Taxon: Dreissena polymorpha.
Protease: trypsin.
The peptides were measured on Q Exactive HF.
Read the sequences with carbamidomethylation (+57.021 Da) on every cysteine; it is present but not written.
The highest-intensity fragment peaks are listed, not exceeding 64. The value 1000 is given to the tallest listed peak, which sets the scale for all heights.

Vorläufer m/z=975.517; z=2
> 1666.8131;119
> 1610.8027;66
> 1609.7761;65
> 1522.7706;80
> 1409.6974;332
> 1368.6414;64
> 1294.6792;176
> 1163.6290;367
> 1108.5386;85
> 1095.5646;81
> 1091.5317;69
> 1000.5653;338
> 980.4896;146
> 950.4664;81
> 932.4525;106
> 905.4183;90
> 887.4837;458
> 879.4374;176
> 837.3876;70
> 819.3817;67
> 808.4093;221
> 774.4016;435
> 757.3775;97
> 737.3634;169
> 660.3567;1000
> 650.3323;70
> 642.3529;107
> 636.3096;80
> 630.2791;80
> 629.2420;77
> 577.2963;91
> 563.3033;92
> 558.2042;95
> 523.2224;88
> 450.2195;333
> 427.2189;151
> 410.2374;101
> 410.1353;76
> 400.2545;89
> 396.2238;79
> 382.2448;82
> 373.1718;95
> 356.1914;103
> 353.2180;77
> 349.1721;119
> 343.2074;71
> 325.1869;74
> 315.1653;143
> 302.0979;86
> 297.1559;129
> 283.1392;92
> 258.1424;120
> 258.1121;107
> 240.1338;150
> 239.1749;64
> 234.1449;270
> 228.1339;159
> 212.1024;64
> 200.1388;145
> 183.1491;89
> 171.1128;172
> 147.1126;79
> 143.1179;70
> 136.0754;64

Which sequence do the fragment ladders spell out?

Since the precursor at m/z 975.517 has charge 2+, its neutral mass is 1949.019 Da.

The y series is read from the C-terminus and starts from water plus a proton (19.018):
y1 147.1126: +128.0948 = K
y2 234.1449: +87.0323 = S
y3 349.1721: +115.0272 = D
y4 450.2195: +101.0474 = T
y5 563.3033: +113.0838 = L/I
y6 660.3567: +97.0534 = P
y7 774.4016: +114.0449 = N
y8 887.4837: +113.0821 = L/I
y9 1000.5653: +113.0816 = L/I
y10 1163.6290: +163.0637 = Y
y11 1294.6792: +131.0502 = M
y12 1409.6974: +115.0182 = D
y13 1522.7706: +113.0732 = L/I
MH+ - last y ion: 427.26 = a gap that this step does not resolve

Start at 1.007 (a proton) and follow the b series from the N-terminus:
b2 171.1128: +170.1055 = possibly A + V, or G + L/I (order not shown)
b(n) 950.4664: +779.3536 = a gap that this step does not resolve

The complement of y 1522.7706 lies 257.15 from b 171.1128: possibly E + K, or R + T (order not shown)

These singly charged ions give only part of the sequence: {170.1055}{257.15}LDMYLLNPLTDSK. L = Leu or Ile.

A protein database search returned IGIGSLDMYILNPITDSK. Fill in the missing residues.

- IG: calculated 170.106, observed 170.1055
- IGS: calculated 257.138, observed 257.15
The peptide's calculated mass is 1949.018 Da.

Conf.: 99%
What each peak is: imm. Y (136.0754); a2 (143.1179); y1 (147.1126); b2 (171.1128); internal LN-CO (200.1388); internal NP (212.1024); internal LN (228.1339); y2 (234.1449); internal IGS-H2O (240.1338); internal IGS (258.1424); internal GIGS (315.1653); internal LNP (325.1869); y3 (349.1721); internal GSLD (373.1718); internal DMY (410.1353); b5-H2O (410.2374); internal PITD (427.2189); y4 (450.2195); internal LDMY (523.2224); y5 (563.3033); y6 (660.3567); y7-NH3 (757.3775); y7 (774.4016); y8 (887.4837); b9-H2O (932.4525); b9 (950.4664); y9 (1000.5653); y10 (1163.6290); y11 (1294.6792); y12 (1409.6974); y13 (1522.7706)